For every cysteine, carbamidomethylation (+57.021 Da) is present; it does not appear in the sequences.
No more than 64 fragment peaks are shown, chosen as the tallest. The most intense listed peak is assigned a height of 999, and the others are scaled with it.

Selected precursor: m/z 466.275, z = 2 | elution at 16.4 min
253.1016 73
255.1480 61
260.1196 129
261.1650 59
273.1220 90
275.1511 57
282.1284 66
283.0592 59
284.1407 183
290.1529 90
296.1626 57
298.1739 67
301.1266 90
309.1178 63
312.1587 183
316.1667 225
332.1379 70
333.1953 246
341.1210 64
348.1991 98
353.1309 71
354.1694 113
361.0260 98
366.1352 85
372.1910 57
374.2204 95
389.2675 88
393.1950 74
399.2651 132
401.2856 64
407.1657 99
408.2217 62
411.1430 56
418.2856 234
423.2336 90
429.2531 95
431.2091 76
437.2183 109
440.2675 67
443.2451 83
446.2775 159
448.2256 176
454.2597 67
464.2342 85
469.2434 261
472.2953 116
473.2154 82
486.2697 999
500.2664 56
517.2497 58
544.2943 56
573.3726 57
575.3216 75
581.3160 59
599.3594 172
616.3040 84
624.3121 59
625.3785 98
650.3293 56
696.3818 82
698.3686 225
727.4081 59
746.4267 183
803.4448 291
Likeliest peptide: KGFIPVDR
Confidence: 0.95
Lower-ranked matches: none in contention
PTMs: none
Monoisotopic mass: 930.5287 Da
Matched intensity: 45%
Backbone bonds with an ion: 5 of 7
Protein: Uncharacterized protein (LOC123402757, M0XHX4)
Organism: Hordeum vulgare
Neutral mass: 930.535 Da
Explained peaks:
253.1016 73 ?
255.1480 61 ?
260.1196 129 ?
261.1650 59 ?
273.1220 90 y2-NH3
275.1511 57 ?
282.1284 66 ?
283.0592 59 ?
284.1407 183 ?
290.1529 90 y2
296.1626 57 ?
298.1739 67 ?
301.1266 90 ?
309.1178 63 ?
312.1587 183 int(PVD)
316.1667 225 b3-NH3
332.1379 70 ?
333.1953 246 b3
341.1210 64 ?
348.1991 98 ?
353.1309 71 ?
354.1694 113 ?
361.0260 98 ?
366.1352 85 ?
372.1910 57 y3-NH3
374.2204 95 ?
389.2675 88 ?
393.1950 74 ?
399.2651 132 ?
401.2856 64 ?
407.1657 99 ?
408.2217 62 ?
411.1430 56 ?
418.2856 234 a4
423.2336 90 ?
429.2531 95 b4-NH3
431.2091 76 ?
437.2183 109 ?
440.2675 67 ?
443.2451 83 ?
446.2775 159 b4
448.2256 176 ?
454.2597 67 ?
464.2342 85 ?
469.2434 261 y4-NH3
472.2953 116 ?
473.2154 82 ?
486.2697 999 y4
500.2664 56 ?
517.2497 58 ?
544.2943 56 ?
573.3726 57 ?
575.3216 75 ?
581.3160 59 ?
599.3594 172 y5
616.3040 84 ?
624.3121 59 ?
625.3785 98 b6-NH3
650.3293 56 ?
696.3818 82 ?
698.3686 225 ?
727.4081 59 ?
746.4267 183 y6
803.4448 291 y7

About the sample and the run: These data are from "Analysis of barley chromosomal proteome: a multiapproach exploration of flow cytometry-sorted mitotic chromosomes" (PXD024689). Taxon: Hordeum vulgare. The study characterises the proteome of barley mitotic metaphase chromosomes purified by flow cytometric sorting, testing several nuclease-assisted protein extraction and peptide fractionation protocols. Enrichment of chromosomal proteins was assessed against the original root-tip homogenate and the chromosome-depleted fraction. Sample details: strain: Morex. Digestion protease: trypsin. MS used: maXis.